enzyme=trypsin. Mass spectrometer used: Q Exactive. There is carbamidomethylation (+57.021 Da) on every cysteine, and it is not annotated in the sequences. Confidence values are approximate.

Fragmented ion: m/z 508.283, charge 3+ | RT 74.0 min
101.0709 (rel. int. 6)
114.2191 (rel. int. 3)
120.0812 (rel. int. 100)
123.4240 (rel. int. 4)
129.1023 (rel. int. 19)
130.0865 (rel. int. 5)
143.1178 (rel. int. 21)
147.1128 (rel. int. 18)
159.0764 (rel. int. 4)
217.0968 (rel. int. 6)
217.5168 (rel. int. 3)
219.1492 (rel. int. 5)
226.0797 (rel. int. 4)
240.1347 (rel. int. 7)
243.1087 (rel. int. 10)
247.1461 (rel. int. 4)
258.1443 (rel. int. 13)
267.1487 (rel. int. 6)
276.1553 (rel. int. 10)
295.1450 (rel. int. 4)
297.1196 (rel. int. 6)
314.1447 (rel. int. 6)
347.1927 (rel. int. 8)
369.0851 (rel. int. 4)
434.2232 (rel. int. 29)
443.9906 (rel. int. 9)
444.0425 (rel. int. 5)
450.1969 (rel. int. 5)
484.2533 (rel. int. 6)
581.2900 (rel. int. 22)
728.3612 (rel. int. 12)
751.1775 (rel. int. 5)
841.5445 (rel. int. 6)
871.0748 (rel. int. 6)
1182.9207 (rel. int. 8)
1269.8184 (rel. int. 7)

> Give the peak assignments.
- y(1), 147.1128
- y(2), 276.1553
- y(3), 347.1927
- y(4), 434.2232
- y(5), 581.2900
- y(6), 728.3612
- b(5), 484.2533
- y(1)-H2O, 129.1023
- y(1)-NH3, 130.0865
- y(2)-H2O, 258.1443
- b(3)-H2O, 267.1487
- a(2), 143.1178
- int. SA, 159.0764
- int. VF-CO, 219.1492
- int. NQ, 243.1087
- int. VF, 247.1461
- int. FF, 295.1450
- int. NQA, 314.1447
- immonium Q, 101.0709
- immonium F, 120.0812

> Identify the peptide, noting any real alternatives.
1) GLNQALVVFFSAEK (prob. 0.99)

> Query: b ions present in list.
b5.